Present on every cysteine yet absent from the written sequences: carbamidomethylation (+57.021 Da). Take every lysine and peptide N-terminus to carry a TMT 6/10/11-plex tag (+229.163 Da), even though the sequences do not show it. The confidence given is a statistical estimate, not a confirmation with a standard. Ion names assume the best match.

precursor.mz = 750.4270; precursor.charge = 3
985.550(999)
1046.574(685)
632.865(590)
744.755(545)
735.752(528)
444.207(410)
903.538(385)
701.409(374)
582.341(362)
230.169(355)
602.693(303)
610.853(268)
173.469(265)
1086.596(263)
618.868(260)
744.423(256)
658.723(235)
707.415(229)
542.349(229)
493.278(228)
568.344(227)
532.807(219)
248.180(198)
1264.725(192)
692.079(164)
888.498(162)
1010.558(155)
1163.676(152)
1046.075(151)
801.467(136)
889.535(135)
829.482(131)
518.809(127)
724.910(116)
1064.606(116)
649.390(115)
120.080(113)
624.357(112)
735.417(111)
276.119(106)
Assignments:
* 120.080 = imm(F)
* 230.169 = tag ion
* 276.119 = y2
* 444.207 = y4
* 493.278 = y7++
* 532.807 = b7++
* 542.349 = internal PSK
* 582.341 = b8++
* 624.357 = b9-NH3++
* 632.865 = b9++
* 724.910 = b11++
* 744.423 = prec-H2O+++
* 744.755 = prec-NH3+++
* 801.467 = y5
* 829.482 = b5-NH3
* 888.498 = y6
* 903.538 = b12++
* 985.550 = y7
* 1064.606 = b7
* 1086.596 = y8
* 1163.676 = b8
* 1264.725 = b9
Proposed peptide: YVRPTFAVTPSKPAQE
ID confidence: 90%
Chemical formula: C98[13C]8H167N23[15N]2O28 | Calculated mass: 2248.2621 Da | Explained intensity: 58% | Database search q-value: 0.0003 | Protein match: NADH dehydrogenase [ubiquinone] 1 alpha subcomplex subunit 13 (CTHT_0049240, G0SB83) | Measured neutral mass: 2248.259 Da

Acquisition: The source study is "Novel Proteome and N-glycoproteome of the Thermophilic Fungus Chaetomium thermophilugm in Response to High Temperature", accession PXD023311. The specimen is from Thermochaetoides thermophila. Sample details: strain: CGMCC 3.17990; material: mycelium; medium: CCM medium; time: 3 days growth; temperature: 30, 50 and 55 °C mixed in one TMT set; fraction: 18. The digestion used trypsin. Mass spectrometer Q Exactive Plus, fragmentation HCD.